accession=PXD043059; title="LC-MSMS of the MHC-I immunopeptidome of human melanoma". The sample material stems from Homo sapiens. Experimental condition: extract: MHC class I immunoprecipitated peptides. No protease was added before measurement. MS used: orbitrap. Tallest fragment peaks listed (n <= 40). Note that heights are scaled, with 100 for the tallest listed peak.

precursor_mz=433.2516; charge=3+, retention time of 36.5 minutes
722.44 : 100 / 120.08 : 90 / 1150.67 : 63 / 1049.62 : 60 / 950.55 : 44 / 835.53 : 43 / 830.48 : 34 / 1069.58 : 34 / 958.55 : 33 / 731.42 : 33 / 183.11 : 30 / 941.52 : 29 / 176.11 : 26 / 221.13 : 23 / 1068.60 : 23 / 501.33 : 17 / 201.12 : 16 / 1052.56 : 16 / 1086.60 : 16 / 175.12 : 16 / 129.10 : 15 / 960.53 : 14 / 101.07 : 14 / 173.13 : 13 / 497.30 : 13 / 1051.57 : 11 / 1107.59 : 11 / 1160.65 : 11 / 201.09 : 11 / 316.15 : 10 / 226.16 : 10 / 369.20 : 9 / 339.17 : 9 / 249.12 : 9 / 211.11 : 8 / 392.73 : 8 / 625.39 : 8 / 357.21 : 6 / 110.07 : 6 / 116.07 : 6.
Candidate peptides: {"FTVDLPKKHGR": 0.99}
Chemical formula: C59H96N18O15; Mass error: +2.1 ppm; Share of listed intensity explained: 59%; From protein: Eukaryotic peptide chain release factor subunit 1 (ETF1, P62495); Precursor neutral mass: 1296.733 Da; Residues whose order the peaks leave open: H9-G10
Marked peaks: imm H at 110.07, imm F at 120.08, internal-TV-CO at 173.13, y1 at 175.12, internal-TV-H2O at 183.11, internal-TV at 201.12, a2 at 221.13, internal-PK at 226.16, b2 at 249.12, internal-TVD at 316.15, y3 at 369.20, y4 at 497.30, y5 at 625.39, y6 at 722.44, y7 at 835.53, y8 at 950.55, y9 at 1049.62, y10 at 1150.67